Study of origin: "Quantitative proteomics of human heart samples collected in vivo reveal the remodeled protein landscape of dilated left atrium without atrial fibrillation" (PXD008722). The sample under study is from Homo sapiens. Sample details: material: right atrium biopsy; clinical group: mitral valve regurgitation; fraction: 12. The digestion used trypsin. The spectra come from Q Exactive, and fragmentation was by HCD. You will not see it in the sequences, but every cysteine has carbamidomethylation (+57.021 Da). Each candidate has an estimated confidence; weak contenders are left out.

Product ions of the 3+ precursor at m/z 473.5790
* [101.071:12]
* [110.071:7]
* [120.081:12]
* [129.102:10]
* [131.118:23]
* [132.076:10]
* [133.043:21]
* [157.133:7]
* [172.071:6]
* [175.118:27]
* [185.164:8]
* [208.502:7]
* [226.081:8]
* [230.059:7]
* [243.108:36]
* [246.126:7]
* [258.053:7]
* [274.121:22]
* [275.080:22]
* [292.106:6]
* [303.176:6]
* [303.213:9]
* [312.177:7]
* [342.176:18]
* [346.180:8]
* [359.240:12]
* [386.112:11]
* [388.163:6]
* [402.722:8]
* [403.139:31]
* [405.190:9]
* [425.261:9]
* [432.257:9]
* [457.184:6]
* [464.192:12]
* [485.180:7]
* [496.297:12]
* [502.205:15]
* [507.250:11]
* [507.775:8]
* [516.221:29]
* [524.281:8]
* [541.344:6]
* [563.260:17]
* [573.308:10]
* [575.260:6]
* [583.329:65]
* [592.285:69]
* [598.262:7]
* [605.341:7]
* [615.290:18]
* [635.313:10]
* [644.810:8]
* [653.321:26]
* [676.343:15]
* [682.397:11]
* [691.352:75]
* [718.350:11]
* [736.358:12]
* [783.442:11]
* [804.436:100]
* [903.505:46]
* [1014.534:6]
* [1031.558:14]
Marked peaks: 303.213: y2+ | 432.257: y3+ | 592.285: y4+ | 691.352: y5+ | 346.180: y5++ | 804.436: y6+ | 402.722: y6++ | 903.505: y7+ | 1031.558: y8+ | 573.308: y9++ | 653.321: y10++ | 274.121: b2+ | 388.163: b3+ | 516.221: b4+ | 615.290: b5+ | 129.102: y1-H2O+ | 575.260: y4-NH3+ | 1014.534: y8-NH3+ | 507.775: y8-NH3++ | 644.810: y10-NH3++ | 598.262: b5-NH3+ | 246.126: a2+ | 243.108: int NQ | 275.080: int CN | 342.176: int NQV | 403.139: int CNQ | 502.205: int CNQV | 101.071: imm(Q) | 133.043: imm(C(cam))
Call: ICNQVLVCERK
Posterior probability: 99%
Error: -1.3 ppm; Matched intensity: 62%; Backbone bonds with an ion: 9 of 10; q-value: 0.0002; Source protein: Succinate--CoA ligase [ADP-forming] subunit beta, mitochondrial (SUCLA2, Q9P2R7); Residues: 151-161; Organism: Homo sapiens; Observed mass: 1417.715 Da; Residues whose order the peaks leave open: R10-K11